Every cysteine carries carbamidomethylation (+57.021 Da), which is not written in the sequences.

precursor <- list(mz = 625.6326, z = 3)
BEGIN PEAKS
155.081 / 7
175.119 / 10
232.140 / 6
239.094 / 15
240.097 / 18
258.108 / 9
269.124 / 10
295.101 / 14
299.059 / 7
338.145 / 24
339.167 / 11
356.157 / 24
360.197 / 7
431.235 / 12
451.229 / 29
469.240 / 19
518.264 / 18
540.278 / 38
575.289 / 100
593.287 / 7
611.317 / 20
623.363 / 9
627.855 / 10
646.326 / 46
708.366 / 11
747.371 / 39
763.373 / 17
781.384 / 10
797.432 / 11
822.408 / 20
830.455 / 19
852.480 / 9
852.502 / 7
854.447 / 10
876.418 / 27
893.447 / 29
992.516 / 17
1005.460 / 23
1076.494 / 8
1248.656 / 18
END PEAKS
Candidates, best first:
#1 [Delta:H(2)C(2)]-AGNSLAASTAEETAGSAQGR, high
Modified residues: an acetaldehyde adduct on the N-terminus; Calculated monoisotopic mass: 1873.8766 Da; Error: -0.3 ppm; Residues whose order the peaks leave open: A1-G2, S8-T9
Ion assignments: b2 (155.081), y1 (175.119), y2 (232.140), b3 (269.124), b4-H2O (338.145), b4 (356.157), y3 (360.197), y4 (431.235), b5-H2O (451.229), b5 (469.240), y5 (518.264), b6 (540.278), y6 (575.289), b7 (611.317), y7 (646.326), y8 (747.371), b9-H2O (781.384), y9 (876.418), y10 (1005.460), y11 (1076.494)

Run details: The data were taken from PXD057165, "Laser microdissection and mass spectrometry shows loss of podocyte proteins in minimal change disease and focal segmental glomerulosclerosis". Derived from Homo sapiens. Experimental condition: material: kidney glomeruli (laser-microdissected, FFPE biopsy); clinical group: membranous nephropathy. Protease: trypsin. The spectra were recorded on Q Exactive.